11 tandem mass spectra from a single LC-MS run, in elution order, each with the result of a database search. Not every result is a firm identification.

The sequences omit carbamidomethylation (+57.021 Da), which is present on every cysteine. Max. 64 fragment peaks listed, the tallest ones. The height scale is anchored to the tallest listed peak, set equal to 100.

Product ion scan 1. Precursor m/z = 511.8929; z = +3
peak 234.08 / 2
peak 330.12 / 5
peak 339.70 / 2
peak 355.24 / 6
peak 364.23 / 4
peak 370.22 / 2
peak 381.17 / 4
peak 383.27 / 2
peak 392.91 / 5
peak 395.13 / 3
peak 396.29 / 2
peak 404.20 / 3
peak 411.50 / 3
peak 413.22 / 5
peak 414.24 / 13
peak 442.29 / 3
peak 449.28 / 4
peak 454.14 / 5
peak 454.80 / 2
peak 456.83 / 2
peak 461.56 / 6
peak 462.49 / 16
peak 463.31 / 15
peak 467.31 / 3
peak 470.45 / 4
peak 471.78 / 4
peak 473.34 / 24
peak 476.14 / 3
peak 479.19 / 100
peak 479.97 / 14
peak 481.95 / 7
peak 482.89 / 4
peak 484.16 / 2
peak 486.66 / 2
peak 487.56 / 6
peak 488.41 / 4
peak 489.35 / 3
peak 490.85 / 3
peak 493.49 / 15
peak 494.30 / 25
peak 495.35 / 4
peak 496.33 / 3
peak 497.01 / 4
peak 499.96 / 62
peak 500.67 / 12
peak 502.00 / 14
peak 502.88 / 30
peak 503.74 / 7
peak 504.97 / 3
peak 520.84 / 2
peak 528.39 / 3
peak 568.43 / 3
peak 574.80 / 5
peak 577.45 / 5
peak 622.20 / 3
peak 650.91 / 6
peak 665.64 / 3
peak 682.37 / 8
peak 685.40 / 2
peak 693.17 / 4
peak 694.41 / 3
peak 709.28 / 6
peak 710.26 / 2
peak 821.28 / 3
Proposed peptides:
* SRS(ph)PSTESQLM(ox)SK (confidence 50%)
* SRSPS(ph)TESQLM(ox)SK (confidence 20%)
* S(ph)RSPSTESQLM(ox)SK (confidence 20%)
* SRSPST(ph)ESQLM(ox)SK (confidence 5%)
Marked peaks for the leading candidate: y2 234.08; y3 381.17; b9-H3PO4++ 471.78; p-H3PO4+++ 479.19; y4 494.30; y4 M+1 495.35; b10-H3PO4++ 528.39; y6 709.28; y6 M+1 710.26

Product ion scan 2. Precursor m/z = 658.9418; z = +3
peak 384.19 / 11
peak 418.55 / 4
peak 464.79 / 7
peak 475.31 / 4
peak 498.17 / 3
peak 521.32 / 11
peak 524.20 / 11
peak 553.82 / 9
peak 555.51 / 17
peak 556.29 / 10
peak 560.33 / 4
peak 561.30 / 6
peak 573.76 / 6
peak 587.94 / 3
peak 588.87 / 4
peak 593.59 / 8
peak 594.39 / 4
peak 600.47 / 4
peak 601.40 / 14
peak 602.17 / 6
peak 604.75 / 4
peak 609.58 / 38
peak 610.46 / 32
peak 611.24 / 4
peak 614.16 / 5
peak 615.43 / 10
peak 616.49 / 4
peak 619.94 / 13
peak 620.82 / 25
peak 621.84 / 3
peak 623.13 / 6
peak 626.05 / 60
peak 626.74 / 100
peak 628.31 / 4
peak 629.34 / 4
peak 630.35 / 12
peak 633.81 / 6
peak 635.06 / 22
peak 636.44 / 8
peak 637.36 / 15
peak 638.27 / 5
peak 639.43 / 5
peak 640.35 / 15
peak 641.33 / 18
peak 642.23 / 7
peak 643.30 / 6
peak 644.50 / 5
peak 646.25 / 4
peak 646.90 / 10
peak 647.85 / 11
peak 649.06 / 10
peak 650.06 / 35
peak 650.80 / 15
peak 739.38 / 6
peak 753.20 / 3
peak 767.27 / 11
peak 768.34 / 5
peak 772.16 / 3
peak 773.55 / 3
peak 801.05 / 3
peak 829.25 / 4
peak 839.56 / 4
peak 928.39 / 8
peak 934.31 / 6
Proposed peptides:
* SPERTEEVLS(ph)PDGS(ph)PSK (confidence 75%)
* SPERTEEVLS(ph)PDGSPS(ph)K (confidence 25%)
Marked peaks for the leading candidate: y7++ 384.19; y4 498.17; b9++ 521.32; y9++ 524.20; y10++ 573.76; p-H3PO4+++ 626.74; y7 767.27; y7 M+1 768.34; b7 829.25; b8 928.39; y8 934.31

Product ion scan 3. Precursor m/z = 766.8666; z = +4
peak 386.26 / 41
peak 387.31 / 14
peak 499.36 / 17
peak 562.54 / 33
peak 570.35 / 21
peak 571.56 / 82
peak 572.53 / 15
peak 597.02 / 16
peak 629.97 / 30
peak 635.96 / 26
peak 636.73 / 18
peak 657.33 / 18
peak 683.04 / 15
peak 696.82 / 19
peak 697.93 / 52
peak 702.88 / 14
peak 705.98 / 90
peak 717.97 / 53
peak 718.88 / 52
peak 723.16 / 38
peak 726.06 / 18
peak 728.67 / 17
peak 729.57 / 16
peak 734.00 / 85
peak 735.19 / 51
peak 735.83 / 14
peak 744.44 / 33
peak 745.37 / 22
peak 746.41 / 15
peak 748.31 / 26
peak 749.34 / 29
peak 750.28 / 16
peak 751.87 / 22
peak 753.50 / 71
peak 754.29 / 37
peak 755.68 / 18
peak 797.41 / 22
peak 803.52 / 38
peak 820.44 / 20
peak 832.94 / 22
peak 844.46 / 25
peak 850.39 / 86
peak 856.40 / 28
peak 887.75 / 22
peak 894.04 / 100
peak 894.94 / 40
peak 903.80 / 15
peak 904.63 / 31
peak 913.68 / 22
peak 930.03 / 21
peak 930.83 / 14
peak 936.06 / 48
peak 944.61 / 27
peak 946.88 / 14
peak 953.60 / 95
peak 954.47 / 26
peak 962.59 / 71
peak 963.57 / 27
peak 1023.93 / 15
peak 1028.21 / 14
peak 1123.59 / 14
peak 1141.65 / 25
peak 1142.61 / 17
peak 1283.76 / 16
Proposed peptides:
* SAT(ph)PATDGRATPATEESTVPATQSSALPAAK (confidence 35%)
* SATPATDGRAT(ph)PATEESTVPATQSSALPAAK (confidence 20%)
* S(ph)ATPATDGRATPATEESTVPATQSSALPAAK (confidence 15%)
* SATPAT(ph)DGRATPATEESTVPATQSSALPAAK (confidence 10%)
Marked peaks for the leading candidate: y4 386.26; y4 M+1 387.31; y5 499.36; y6 570.35; y12++ 571.56; y7 657.33; y8 744.44; y19++ 930.03; b19-H2O++ 953.60; b19++ 962.59; y12-H2O 1123.59; y12 1141.65; b26++ 1283.76

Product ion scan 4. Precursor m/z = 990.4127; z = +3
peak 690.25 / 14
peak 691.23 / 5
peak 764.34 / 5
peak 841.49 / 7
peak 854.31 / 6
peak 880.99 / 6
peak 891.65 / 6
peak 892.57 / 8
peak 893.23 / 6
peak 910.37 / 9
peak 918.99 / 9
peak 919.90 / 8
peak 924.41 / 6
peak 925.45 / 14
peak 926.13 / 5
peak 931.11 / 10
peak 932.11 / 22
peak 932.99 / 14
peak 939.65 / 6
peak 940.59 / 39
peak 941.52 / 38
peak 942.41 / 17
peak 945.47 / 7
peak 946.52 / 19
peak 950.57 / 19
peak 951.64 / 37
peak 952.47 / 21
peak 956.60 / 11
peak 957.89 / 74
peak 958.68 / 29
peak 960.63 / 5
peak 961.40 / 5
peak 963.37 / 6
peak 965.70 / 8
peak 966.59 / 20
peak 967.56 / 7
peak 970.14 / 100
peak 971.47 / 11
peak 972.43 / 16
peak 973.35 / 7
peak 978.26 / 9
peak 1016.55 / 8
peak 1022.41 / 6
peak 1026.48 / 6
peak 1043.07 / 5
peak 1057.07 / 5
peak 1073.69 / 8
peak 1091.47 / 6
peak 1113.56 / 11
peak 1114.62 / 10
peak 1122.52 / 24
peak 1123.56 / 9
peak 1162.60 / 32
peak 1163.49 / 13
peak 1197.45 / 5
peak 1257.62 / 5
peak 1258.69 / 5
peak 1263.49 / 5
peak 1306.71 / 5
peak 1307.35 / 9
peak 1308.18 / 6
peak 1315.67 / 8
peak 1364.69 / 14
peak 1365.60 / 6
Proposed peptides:
* LQDSS(ph)DPDTGSEEEVSSRLS(ph)PPHSPR (confidence 45%)
* LQDS(ph)SDPDTGSEEEVSSRLS(ph)PPHSPR (confidence 15%)
Marked peaks for the leading candidate: y6 690.25; y6 M+1 691.23; y24+++ or a8 910.37; b18-H3PO4++ 951.64; p-H3PO4+++ 957.89; y8 970.14; y18++ 1016.55; b9-NH3 1022.41; b19++ 1057.07; y20-H3PO4++ or y19++ 1073.69; b20-H3PO4++ 1091.47; y20++ 1122.52; y22++ 1263.49; y23++ 1307.35; y24-H3PO4++ 1315.67; y24++ 1364.69

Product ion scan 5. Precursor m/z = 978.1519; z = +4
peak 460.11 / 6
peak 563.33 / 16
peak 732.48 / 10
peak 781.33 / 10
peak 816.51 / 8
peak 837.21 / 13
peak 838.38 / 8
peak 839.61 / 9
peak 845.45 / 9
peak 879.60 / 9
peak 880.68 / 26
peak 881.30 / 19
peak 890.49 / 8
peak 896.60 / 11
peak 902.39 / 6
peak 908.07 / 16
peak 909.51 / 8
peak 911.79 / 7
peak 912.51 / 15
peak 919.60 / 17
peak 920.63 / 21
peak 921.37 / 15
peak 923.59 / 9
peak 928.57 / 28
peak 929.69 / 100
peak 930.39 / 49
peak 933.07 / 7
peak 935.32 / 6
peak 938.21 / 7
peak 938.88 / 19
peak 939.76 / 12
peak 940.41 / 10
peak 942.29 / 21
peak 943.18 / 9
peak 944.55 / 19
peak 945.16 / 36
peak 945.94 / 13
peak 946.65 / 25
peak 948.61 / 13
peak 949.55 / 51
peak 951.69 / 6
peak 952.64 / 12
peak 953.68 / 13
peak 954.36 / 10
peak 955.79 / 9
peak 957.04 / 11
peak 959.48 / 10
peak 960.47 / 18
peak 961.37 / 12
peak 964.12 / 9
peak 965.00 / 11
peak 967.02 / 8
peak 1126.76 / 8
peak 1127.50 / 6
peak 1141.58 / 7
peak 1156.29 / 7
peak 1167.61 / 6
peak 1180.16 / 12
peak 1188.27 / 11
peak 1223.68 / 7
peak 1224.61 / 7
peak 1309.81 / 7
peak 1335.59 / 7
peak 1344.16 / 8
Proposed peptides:
* EAQGQEGEEAEEGEEKEEEEGAAATS(ph)PPAEEAASPEK (confidence 75%)
* EAQGQEGEEAEEGEEKEEEEGAAATSPPAEEAAS(ph)PEK (confidence 10%)
* EAQGQEGEEAEEGEEKEEEEGAAAT(ph)SPPAEEAASPEK (confidence 5%)
Marked peaks for the leading candidate: y4 460.11; y11++ 563.33; b17++ 930.39; b9-H2O 940.41; p-H3PO4++++ 953.68; b11-NH3 1141.58; b22++ 1188.27; b23++ 1223.68; b25++ 1309.81; b26-H3PO4++ 1344.16

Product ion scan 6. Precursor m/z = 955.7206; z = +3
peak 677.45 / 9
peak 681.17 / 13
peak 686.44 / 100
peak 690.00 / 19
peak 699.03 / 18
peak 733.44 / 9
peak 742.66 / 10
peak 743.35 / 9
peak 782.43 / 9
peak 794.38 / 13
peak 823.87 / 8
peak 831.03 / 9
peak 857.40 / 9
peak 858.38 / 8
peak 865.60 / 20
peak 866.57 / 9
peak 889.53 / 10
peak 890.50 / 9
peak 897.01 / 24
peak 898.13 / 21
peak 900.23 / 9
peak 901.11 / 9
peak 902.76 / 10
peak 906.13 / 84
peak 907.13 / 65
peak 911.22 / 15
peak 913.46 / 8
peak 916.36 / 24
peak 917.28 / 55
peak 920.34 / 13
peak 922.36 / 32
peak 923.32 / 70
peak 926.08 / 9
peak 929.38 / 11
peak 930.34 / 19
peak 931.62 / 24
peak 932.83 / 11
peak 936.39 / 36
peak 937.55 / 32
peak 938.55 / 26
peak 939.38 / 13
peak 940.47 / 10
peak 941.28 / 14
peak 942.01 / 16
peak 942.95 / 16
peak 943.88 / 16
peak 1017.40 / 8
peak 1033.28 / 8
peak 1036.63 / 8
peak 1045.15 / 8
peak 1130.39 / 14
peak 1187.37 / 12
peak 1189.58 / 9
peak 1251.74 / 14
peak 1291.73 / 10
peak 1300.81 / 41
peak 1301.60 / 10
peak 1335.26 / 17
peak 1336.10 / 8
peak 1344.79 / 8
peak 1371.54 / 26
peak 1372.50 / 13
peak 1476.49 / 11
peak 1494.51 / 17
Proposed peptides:
* SRTLS(ph)QS(ph)SESGTLPSGPPGHTM(ox)EVSC (confidence 10%)
* S(ph)RTLS(ph)QSSESGTLPSGPPGHTM(ox)EVSC (confidence 10%)
* SRT(ph)LS(ph)QSSESGTLPSGPPGHTM(ox)EVSC (confidence 5%)
* S(ph)RTLSQS(ph)SESGTLPSGPPGHTM(ox)EVSC (confidence 5%)
Marked peaks for the leading candidate: y13++ 686.44; b13-H3PO4++ 699.03; y17++ 865.60; b18-H3PO4++ 916.36; b17++ 917.28; b7 920.34; p-H3PO4+++ 923.32; y8 936.39; y9 1033.28; y10 1130.39; y11 1187.37; b24++ 1300.81; y13 1371.54; y13 M+1 1372.50; b13 1494.51

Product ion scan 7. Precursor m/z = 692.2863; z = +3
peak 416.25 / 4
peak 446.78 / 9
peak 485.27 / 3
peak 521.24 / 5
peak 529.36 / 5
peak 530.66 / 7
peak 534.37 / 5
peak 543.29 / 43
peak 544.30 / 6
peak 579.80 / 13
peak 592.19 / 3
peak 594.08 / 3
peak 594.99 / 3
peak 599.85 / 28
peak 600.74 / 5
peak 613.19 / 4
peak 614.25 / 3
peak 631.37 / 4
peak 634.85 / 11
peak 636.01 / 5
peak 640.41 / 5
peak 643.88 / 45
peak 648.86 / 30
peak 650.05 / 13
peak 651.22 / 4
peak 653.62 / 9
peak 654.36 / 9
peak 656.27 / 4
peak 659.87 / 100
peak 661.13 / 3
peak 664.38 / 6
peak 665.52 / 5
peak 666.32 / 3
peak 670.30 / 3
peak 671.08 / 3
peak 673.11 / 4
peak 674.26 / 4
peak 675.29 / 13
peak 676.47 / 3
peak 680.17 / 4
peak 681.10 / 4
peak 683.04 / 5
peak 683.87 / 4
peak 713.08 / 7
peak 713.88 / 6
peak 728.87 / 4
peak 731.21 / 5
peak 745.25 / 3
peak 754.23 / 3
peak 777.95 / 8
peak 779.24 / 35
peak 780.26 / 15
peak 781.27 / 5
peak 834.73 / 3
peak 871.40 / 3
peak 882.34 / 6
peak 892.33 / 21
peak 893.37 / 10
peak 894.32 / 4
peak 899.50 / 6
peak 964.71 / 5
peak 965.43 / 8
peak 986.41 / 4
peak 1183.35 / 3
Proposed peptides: not identified

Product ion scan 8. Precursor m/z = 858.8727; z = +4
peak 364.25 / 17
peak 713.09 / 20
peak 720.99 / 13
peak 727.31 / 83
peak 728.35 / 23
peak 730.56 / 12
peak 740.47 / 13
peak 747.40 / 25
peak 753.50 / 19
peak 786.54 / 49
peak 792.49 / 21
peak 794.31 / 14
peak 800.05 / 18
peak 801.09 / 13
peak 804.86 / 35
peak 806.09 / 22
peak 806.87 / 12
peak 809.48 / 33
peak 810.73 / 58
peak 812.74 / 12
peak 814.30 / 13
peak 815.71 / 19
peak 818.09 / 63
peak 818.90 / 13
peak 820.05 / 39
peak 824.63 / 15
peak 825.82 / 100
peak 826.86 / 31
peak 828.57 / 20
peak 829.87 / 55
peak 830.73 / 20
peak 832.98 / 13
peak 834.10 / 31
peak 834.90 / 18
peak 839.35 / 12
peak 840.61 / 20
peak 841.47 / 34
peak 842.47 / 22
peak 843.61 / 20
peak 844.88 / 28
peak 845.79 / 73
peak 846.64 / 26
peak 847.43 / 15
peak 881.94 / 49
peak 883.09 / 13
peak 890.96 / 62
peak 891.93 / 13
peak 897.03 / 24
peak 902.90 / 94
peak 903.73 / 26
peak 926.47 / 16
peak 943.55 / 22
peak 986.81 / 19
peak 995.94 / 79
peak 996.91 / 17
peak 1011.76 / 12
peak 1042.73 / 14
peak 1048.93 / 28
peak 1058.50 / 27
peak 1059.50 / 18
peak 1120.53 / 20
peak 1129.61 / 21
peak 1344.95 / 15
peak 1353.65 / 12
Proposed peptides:
* LDGETAS(ph)DSES(ph)RAETAPLPTSVDDTPEVLNR (confidence 20%)
* LDGETAS(ph)DS(ph)ESRAETAPLPTSVDDTPEVLNR (confidence 20%)
* LDGET(ph)ASDSES(ph)RAETAPLPTSVDDTPEVLNR (confidence 10%)
* LDGETASDS(ph)ES(ph)RAETAPLPTSVDDTPEVLNR (confidence 10%)
Marked peaks for the leading candidate: y6++ 364.25; y6 727.31; y6 M+1 728.35; b13++ 740.47; b14++ 804.86; y7 828.57; p-H3PO4++++ 834.10; b16-H2O++ 881.94; b16++ 890.96; y8-NH3 926.47; y8 943.55; b18++ 995.94; y9 1058.50; y9 M+1 1059.50; b21-H2O++ 1129.61; b25++ 1353.65

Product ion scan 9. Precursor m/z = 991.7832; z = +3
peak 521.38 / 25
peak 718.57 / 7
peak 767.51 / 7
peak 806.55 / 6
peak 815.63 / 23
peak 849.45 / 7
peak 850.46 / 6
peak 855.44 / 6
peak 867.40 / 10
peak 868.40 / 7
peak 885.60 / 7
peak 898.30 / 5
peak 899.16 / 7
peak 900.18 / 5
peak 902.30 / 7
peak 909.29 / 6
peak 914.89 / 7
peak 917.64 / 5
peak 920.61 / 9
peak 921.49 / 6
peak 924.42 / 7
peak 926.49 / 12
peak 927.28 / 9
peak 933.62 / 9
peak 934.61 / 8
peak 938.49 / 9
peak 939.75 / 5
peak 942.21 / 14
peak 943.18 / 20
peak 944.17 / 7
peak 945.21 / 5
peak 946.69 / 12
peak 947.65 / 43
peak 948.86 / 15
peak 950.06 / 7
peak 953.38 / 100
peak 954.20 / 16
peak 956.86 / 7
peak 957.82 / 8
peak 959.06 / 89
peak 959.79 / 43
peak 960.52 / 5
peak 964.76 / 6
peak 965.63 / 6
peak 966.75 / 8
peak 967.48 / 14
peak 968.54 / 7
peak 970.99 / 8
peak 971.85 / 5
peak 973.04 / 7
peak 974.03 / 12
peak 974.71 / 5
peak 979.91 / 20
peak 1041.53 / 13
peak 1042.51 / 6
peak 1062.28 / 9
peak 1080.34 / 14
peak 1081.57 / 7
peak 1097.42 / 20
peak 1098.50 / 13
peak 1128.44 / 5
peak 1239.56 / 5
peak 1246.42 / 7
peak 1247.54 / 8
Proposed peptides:
* EVHDELEDLPS(ph)PPPPLSPPPTTS(ph)PHK (confidence 65%)
* EVHDELEDLPSPPPPLS(ph)PPPTTS(ph)PHK (confidence 10%)
* EVHDELEDLPS(ph)PPPPLSPPPTT(ph)SPHK (confidence 5%)
* EVHDELEDLPS(ph)PPPPLSPPPT(ph)TSPHK (confidence 5%)
Marked peaks for the leading candidate: y9++ 521.38; y15++ 815.63; y8-H2O 926.49; y17-H2O++ 938.49; y17++ 947.65; p-H3PO4+++ 959.06; b18-H3PO4++ 966.75; b8 967.48; b8 M+1 968.54; y9 1041.53; y9 M+1 1042.51; b9 1080.34; y10 1128.44

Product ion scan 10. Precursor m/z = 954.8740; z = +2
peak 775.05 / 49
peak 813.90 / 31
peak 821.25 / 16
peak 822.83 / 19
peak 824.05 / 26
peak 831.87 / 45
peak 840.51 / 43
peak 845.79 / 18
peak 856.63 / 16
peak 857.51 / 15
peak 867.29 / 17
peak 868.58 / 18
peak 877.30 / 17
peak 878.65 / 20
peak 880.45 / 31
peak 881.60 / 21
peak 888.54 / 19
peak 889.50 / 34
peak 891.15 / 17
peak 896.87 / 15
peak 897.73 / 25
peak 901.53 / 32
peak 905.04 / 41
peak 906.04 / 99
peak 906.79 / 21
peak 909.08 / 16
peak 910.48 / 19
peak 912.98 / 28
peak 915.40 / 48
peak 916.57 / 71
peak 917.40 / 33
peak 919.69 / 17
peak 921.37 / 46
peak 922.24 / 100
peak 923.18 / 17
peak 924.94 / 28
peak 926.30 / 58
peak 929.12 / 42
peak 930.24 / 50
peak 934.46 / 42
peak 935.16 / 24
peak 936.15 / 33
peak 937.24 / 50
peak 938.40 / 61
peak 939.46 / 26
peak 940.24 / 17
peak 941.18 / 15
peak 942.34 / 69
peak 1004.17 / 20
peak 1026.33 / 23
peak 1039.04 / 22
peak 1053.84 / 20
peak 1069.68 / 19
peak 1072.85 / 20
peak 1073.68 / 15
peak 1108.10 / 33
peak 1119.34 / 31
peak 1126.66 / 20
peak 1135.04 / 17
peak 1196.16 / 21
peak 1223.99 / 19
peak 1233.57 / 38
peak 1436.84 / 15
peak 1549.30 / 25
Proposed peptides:
* QLTVES(ph)DES(ph)GDDLLDI (confidence 60%)
* QLT(ph)VESDES(ph)GDDLLDI (confidence 15%)
* QLT(ph)VES(ph)DESGDDLLDI (confidence 10%)
Marked peaks for the leading candidate: p-H3PO4++ 906.04

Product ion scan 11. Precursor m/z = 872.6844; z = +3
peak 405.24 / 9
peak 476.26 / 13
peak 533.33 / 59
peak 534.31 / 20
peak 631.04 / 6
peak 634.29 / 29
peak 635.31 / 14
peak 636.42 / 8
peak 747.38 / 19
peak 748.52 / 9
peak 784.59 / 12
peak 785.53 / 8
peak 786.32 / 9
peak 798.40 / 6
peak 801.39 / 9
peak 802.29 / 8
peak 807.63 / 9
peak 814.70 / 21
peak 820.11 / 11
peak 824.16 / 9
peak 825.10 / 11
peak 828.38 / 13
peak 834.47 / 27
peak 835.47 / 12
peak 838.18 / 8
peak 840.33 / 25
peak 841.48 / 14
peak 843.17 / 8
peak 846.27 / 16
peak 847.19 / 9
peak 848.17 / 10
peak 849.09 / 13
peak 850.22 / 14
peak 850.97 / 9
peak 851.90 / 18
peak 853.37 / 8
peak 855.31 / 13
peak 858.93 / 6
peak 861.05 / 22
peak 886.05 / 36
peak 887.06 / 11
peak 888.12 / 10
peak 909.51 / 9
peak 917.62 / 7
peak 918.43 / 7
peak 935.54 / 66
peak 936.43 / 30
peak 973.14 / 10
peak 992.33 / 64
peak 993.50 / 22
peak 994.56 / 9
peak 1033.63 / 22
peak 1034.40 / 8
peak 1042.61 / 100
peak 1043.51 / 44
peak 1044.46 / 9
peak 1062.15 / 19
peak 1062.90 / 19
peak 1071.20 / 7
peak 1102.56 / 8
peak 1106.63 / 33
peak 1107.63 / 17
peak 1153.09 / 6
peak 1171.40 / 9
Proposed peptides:
* YVEDT(ph)DGSS(ph)PEDLMAVLTGAEEK (confidence 40%)
* YVEDTDGS(ph)S(ph)PEDLMAVLTGAEEK (confidence 40%)
* Y(ph)VEDTDGSS(ph)PEDLMAVLTGAEEK (confidence 5%)
Marked peaks for the leading candidate: y3 405.24; y4 476.26; y5 533.33; y5 M+1 534.31; y6 634.29; y6 M+1 635.31; y7 747.38; y7 M+1 748.52; b14-H3PO4++ 801.39; y8-H2O 828.38; p-H3PO4+++ 840.33; y8 846.27; y8 M+1 847.19; b14++ 850.22; b15++ 886.05; y9 917.62; b16++ 935.54; b17++ 992.33; b18-H2O++ 1033.63; b18++ 1042.61; b19++ 1071.20; b20++ 1106.63

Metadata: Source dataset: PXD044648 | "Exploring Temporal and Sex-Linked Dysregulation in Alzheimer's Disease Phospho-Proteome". Sample: Mus musculus. Conditions of this sample: material: hippocampus; time: 9 months of age; extract: TiO2-enriched phosphopeptides. Protein cleavage by trypsin. MS instrument: LTQ Orbitrap Elite | fragmentation: CID. Fragment masses are of low resolution, good to about 0.5 m/z.